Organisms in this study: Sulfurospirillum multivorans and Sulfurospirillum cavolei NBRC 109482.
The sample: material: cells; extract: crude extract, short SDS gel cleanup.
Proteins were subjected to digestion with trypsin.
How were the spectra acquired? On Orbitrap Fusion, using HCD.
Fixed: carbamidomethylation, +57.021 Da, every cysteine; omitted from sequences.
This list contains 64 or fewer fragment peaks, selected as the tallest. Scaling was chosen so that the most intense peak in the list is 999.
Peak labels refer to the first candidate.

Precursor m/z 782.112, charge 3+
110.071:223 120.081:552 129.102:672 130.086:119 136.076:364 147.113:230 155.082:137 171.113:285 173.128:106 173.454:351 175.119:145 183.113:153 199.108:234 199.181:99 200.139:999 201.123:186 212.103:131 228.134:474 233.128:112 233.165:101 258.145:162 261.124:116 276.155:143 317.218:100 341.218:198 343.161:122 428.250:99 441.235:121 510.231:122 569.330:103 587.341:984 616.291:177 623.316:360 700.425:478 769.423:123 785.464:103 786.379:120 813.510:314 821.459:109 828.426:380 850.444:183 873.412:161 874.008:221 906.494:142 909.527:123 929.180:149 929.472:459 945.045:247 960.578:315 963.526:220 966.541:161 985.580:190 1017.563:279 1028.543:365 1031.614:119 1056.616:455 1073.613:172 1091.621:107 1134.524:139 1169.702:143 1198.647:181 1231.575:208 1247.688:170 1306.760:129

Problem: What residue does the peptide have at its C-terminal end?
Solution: Arginine, i.e. R.

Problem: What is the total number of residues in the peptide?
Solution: The peptide is 23 residues long.

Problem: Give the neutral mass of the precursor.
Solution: From (m/z − 1.00728) × 3 we get 2343.314 Da.

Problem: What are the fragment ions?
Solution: 1056.616 y10, 171.113 a2, 945.045 y18²⁺, 199.108 b2, 110.071 imm H, 874.008 y16²⁺, 985.580 y9, 1073.613 y21²⁺, 258.145 a3, 175.119 y1, 1169.702 y11, 1306.760 y12, 909.527 y17²⁺, 343.161 b4, 785.464 y7

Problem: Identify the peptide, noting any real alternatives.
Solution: TPSGIAAPIVMHIASLQANLALR (99%)
Probably mixed in: NLLTGHDVLKPYIGDKIDTAFILPTIEK, 4+, precursor 781.94. Ions: 147.113 y1, 228.134 b2, 276.155 y2, 341.218 b3, 587.341 y5, 700.425 y6, 813.510 y7, 850.444 b8, 960.578 y8, 963.526 b9, 1031.614 y9, 1091.621 b10, 1247.688 y11